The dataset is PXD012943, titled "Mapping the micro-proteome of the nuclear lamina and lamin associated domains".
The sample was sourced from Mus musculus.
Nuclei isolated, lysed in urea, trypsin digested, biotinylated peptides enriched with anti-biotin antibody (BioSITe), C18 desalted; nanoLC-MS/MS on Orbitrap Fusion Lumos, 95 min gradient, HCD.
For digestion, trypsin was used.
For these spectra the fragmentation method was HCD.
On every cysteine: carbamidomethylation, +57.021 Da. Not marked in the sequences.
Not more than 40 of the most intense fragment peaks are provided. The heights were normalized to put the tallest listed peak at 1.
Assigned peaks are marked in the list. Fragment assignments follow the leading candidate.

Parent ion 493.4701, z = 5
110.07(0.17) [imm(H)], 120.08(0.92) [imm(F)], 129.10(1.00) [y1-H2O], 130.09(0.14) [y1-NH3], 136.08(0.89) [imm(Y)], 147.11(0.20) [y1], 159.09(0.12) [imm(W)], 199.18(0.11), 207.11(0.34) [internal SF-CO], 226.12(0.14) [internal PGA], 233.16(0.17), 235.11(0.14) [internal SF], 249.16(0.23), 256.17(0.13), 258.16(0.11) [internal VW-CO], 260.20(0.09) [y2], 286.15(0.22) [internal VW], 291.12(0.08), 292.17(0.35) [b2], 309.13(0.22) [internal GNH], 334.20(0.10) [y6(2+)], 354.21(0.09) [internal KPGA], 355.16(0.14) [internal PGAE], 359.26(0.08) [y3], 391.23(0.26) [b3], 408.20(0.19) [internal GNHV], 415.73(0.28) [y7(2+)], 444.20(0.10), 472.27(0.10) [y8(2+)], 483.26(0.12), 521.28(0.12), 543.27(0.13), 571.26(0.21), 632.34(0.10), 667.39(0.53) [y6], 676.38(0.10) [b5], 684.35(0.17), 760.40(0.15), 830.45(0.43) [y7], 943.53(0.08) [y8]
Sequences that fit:
  YKVWVKPGAEQSFLYGNHVLK, 0.90
Modifications: none
Precursor mass error: +1.2 ppm
Backbone bonds with an ion: 9 of 20
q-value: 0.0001
Source protein: 60S ribosome subunit biogenesis protein NIP7 homolog (Nip7, Q9CXK8)
Protein positions: 95-115
Protein's organism: Mus musculus
Observed mass: 2462.314 Da